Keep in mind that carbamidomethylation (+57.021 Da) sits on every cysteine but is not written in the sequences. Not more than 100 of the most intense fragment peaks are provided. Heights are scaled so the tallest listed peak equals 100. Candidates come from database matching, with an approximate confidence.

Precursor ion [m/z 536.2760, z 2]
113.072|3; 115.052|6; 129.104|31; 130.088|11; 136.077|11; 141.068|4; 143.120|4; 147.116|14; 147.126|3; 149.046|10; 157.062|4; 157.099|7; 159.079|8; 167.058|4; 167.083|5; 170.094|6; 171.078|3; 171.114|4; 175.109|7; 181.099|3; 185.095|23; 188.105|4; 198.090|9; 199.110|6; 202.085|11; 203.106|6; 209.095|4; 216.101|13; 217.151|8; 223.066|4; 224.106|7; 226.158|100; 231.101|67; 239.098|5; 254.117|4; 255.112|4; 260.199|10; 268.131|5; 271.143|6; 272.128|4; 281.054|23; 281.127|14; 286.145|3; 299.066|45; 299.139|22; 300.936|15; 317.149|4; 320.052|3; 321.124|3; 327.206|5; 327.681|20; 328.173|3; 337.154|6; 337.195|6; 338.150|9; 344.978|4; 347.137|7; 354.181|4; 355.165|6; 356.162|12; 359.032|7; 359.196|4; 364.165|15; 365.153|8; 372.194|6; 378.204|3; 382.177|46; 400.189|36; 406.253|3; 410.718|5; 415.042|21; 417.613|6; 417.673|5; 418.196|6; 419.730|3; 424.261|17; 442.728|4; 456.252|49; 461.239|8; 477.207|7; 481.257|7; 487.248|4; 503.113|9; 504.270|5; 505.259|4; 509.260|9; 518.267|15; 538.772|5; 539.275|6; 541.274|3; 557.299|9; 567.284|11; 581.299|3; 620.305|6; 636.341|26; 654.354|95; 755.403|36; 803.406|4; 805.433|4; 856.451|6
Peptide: GGTTTPTPKPD
Posterior probability: 0.99
Competing matches: none found
Formula: C45H74N12O18 | Bonds covered: 8 of 10 | Source protein: Peptidoglycan hydrolase (RAK27_15350, A0AAW9KA68) | Residues: 393-403 | Species: Carnobacterium maltaromaticum | Order not fixed by the main ion series: P10-D11
Assigned peaks: 115.052 (b2), 188.105 (a3), 198.090 (b3-18), 216.101 (b3), 231.101 (y2), 299.139 (b4-18), 317.149 (b4), 327.206 (internal-TPK), 327.681 (y6^2+), 359.196 (y3), 378.204 (y7^2+), 400.189 (b5-18), 418.196 (b5), 424.261 (internal-PTPK), 456.252 (y4), 461.239 (b10-17^2+), 557.299 (y5), 636.341 (y6-18), 654.354 (y6), 755.403 (y7), 856.451 (y8)

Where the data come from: Experimental condition: material: bacterial cells; medium: meat simulation medium; time: exponential growth phase. Digested with trypsin. Instrument: Q Exactive HF-X (fragmentation by HCD).